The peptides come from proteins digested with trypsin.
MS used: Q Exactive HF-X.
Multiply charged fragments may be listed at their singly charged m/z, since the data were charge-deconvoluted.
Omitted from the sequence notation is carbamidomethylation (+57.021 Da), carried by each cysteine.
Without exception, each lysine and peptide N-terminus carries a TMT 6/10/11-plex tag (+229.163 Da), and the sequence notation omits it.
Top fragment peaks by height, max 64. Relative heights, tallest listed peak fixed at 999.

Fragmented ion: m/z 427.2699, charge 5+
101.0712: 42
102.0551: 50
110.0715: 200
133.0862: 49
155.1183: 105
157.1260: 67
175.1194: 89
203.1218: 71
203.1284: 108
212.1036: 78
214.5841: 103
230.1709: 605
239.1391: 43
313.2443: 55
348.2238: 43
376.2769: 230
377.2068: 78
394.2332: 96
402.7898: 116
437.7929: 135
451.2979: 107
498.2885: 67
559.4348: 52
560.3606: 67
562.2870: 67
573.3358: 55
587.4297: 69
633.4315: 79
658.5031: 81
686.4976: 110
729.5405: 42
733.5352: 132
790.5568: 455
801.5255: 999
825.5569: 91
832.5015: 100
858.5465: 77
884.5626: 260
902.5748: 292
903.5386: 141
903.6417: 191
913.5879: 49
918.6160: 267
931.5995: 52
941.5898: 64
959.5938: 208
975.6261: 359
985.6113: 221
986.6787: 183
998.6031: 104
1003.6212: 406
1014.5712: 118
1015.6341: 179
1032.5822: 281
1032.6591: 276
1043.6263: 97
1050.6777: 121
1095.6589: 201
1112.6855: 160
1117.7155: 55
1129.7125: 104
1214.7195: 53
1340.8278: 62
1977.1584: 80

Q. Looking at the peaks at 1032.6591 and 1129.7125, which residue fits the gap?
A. Between the peaks lies a gap of 97.0534, matching proline (P), for which the residue mass is 97.0528.

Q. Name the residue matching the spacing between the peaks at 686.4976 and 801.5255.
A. The gap equals 115.0279 and corresponds to aspartate (D), which has a residue mass of 115.0269.

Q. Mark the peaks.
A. 101.0712 imm(Q); 212.1036 int PN; 230.1709 tag ion; 376.2769 y1; 451.2979 y4-NH3++; 559.4348 a1; 587.4297 b1; 658.5031 a2; 686.4976 b2; 733.5352 y2; 790.5568 y3; 801.5255 b3; 884.5626 b4-H2O; 902.5748 b4; 918.6160 y4; 975.6261 a5; 985.6113 b5-H2O; 1003.6212 b5; 1015.6341 y5-NH3; 1032.6591 y5; 1112.6855 y6-NH3; 1129.7125 y6; 1214.7195 b7

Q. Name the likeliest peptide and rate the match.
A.
  KVDTTPNQGKK | high

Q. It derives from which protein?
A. Ribosome-binding protein 1 (RRBP1, Q9P2E9), residues 271 to 281.